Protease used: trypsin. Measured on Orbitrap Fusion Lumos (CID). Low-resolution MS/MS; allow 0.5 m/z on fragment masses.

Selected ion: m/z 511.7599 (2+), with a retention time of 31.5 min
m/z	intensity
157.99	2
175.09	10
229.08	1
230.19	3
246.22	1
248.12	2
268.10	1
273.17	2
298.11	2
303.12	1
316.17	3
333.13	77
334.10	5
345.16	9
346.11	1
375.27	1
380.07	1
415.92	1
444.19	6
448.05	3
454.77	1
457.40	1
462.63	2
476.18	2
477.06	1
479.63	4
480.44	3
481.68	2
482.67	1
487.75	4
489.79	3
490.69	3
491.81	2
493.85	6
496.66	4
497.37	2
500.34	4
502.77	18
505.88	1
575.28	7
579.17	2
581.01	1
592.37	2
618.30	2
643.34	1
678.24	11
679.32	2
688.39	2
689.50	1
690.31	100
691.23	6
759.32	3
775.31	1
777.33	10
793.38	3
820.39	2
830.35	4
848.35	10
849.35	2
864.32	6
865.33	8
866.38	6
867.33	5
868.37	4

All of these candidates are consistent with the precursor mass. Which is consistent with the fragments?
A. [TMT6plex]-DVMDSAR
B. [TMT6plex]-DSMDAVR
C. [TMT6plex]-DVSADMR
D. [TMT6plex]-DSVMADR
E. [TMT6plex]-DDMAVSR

[TMT6plex]-DVMDSAR (A). Matched ions (b and y): 12 for A, 5 for B, 8 for C, 6 for D and 4 for E.

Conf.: high
Interpreted peaks: 175.09 [y1], 333.13 [y3], 678.24 [y6], 345.16 [b1], 444.19 [b2], 575.28 [b3], 690.31 [b4], 777.33 [b5], 848.35 [b6], 157.99 [y1-17], 316.17 [y3-17], 759.32 [b5-18], 830.35 [b6-18], 502.77 [p-18(2+)], 679.32 [y6 13C], 691.23 [b4 13C], 849.35 [b6 13C]